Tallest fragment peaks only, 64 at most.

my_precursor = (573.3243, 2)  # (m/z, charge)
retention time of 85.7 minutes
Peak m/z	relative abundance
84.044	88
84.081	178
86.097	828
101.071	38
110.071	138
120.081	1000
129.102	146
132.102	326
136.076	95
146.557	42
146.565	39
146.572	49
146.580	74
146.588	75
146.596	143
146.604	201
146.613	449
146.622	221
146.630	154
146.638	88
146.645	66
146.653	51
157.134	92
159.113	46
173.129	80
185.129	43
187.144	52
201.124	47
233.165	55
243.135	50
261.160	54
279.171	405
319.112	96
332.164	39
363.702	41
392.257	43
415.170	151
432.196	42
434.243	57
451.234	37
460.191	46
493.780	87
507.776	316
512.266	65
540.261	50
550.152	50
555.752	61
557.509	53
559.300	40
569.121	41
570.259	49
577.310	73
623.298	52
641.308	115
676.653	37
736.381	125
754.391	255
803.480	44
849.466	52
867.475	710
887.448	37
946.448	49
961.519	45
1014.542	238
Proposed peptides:
#1 ALM(+15.99)AHTILFL, confident, 99%
Modifications: oxidation on M3; Chemical formula: C54H88N12O13S; Explained intensity: 60%; Cleavages seen: 7 of 9; From protein: Diacylglycerol O-acyltransferase 1 (DGAT1, O75907); Position in protein: 197-206; Protein's organism: Homo sapiens; Precursor neutral mass: 1144.634 Da; Order taken from the database: A1-L2, A4-H5
Ions assigned:
| m/z | ion |
|---|---|
| 86.10 | immonium L/I |
| 110.07 | immonium H |
| 120.08 | immonium F |
| 132.10 | y1 |
| 157.13 | a2 |
| 185.13 | b2 |
| 261.16 | y2-H2O |
| 279.17 | y2 |
| 332.16 | b3 |
| 392.26 | y3 |
| 434.24 | b8++ |
| 507.78 | b9++ |
| 512.27 | a5 |
| 540.26 | b5 |
| 577.31 | b6-CH4SO |
| 623.30 | b6-H2O |
| 641.31 | b6 |
| 736.38 | b7-H2O |
| 754.39 | b7 |
| 803.48 | b8-CH4SO |
| 849.47 | b8-H2O |
| 867.48 | b8 |
| 961.52 | y8 |
| 1014.54 | b9 |

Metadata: The sample material stems from Homo sapiens. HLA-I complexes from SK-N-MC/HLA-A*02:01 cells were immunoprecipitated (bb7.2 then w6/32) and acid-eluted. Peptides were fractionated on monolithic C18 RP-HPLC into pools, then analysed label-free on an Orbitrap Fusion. Sample details: run type: fraction series; strain: SK-N-MC expressing HLA-A*02:01; material: cells; health: Ewing sarcoma; treatment: interferon gamma; dose: 100 IU/mL; time: 24 h; extract: HLA class I peptides (bb7.2 immunoprecipitation); fraction: 4. Take into account that no protease digestion was applied to these peptides. MS instrument: Orbitrap Fusion | fragmentation: HCD.